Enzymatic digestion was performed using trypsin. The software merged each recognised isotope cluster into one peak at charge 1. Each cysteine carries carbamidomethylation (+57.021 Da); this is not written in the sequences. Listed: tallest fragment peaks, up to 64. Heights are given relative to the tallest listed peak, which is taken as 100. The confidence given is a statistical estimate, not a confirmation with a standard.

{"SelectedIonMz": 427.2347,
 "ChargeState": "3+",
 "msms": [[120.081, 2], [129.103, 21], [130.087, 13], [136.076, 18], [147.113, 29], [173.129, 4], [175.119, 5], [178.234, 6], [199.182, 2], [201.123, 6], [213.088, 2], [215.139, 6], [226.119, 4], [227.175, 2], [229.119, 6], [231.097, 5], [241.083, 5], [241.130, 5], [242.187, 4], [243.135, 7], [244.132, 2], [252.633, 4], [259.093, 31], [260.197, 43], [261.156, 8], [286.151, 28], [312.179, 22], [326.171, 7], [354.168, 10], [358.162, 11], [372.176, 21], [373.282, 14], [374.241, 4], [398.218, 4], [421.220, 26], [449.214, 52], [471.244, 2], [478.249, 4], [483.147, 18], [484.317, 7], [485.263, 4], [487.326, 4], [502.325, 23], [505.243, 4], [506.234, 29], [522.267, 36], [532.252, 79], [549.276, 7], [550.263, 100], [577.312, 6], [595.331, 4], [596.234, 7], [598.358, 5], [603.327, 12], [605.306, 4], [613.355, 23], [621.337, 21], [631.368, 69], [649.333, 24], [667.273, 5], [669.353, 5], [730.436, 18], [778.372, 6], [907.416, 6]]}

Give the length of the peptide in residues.
Its length is 10 residues.

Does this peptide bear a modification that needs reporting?
None to report.

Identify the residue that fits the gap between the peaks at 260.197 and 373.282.
Spacing 113.085 -> leucine or isoleucine (L/I), residue mass 113.084.

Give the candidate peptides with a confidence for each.
1) REYTVEEILK: 0.99

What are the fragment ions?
{"b(4)": 550.263, "b(4)-H2O": 532.252, "y(5)": 631.368, "b(3)": 449.214, "y(2)": 260.197, "a(4)": 522.267, "int(EE)": 259.093, "y(1)": 147.113, "b(2)": 286.151, "a(3)": 421.220, "b(5)": 649.333, "y(5)-H2O": 613.355, "y(4)": 502.325, "int(EEI)": 372.176, "a(5)": 621.337, "y(1)-H2O": 129.103, "imm Y": 136.076, "y(6)": 730.436, "y(3)": 373.282, "y(1)-NH3": 130.087, "int(VEE)": 358.162, "int(EEI-H2O)": 354.168, "y(4)-H2O": 484.317, "int(EI)": 243.135, "int(EI-CO)": 215.139, "int(VE)": 229.119, "b(6)": 778.372, "int(TV)": 201.123, "b(7)": 907.416, "int(EE-H2O)": 241.083, "int(EE-CO)": 231.097, "y(2)-H2O": 242.187, "int(TV-CO)": 173.129, "int(EEIL)": 485.263, "int(IL)": 227.175, "int(VEEI)": 471.244, "int(IL-CO)": 199.182}

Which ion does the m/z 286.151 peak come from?
The signal at m/z 286.151 corresponds to b(2), namely the first 2 residues (RE), charge 1+.

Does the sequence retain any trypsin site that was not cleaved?
Missed cleavage count: 1; located after R1.